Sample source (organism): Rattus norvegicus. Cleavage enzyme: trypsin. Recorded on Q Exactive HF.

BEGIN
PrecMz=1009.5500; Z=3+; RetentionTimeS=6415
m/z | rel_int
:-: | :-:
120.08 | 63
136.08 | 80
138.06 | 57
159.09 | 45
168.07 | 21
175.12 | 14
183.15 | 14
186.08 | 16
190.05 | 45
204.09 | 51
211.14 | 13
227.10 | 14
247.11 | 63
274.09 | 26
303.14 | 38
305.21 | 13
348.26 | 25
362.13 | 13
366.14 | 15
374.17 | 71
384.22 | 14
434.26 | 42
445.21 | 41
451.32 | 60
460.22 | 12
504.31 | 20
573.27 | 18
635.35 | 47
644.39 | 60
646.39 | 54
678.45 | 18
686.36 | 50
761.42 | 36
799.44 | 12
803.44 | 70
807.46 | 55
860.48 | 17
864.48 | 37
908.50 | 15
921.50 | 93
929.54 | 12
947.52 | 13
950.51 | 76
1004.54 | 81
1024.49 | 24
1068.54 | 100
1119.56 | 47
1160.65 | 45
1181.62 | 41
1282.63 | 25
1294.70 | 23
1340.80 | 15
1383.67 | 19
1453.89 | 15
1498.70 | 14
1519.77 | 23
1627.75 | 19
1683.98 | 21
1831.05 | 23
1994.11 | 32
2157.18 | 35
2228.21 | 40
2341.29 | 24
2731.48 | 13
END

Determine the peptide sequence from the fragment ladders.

Precursor (3+) at m/z 1009.5500: neutral mass 3025.628 Da.

y-ion ladder, read starting at the C-terminus, from H2O plus a proton (19.018):
y1 451.32: +432.30 = K(+304.21)
y3 678.45: +227.13 = a gap, perhaps A + R, or L/I + N, or Q + V
y5 908.50: +230.05 = possibly D + D
y6 1340.80: +432.30 = K(+304.21)
y7 1453.89: +113.09 = L/I
y9 1683.98: +230.09 = a gap, perhaps E + T, or M + V
y10 1831.05: +147.07 = F
y11 1994.11: +163.06 = Y
y12 2157.18: +163.07 = Y
y13 2228.21: +71.03 = A
y14 2341.29: +113.08 = L/I
From the last y ion to the intact peptide (MH+): 685.35 = an open gap

Reading from the N-terminal end, the b series starts at a proton (1.007):
b1 190.05: +189.04 = M(+15.99) with the terminal +42.01
b2 303.14: +113.09 = L/I
b3 374.17: +71.03 = A
b4 445.21: +71.04 = A
b5 573.27: +128.06 = Q
b6 686.36: +113.09 = L/I
b7 799.44: +113.08 = L/I

These singly charged ions give only part of the sequence: (ac)-M(ox)LAAQLLAYYF[gap 230.09]LK(tmtpro)[gap 230.05][gap 227.13]K(tmtpro). Each L may be isoleucine.

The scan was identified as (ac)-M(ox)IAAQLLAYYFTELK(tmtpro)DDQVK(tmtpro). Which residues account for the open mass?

230.09 = TE (calculated 230.090)
230.05 = DD (calculated 230.054)
227.13 = QV (calculated 227.127)
The whole peptide comes to 3025.633 Da, against 3025.628 measured.

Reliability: high
Interpreted peaks:
120.08: Imm-F
136.08: Imm-Y
190.05: b1
303.14: b2
305.21: whole tag
374.17: b3
384.22: internal-IAAQ
445.21: b4
451.32: y1
573.27: b5
678.45: y3
686.36: b6
799.44: b7
908.50: y5
1340.80: y6
1453.89: y7
1683.98: y9
1831.05: y10
1994.11: y11
2157.18: y12
2228.21: y13
2341.29: y14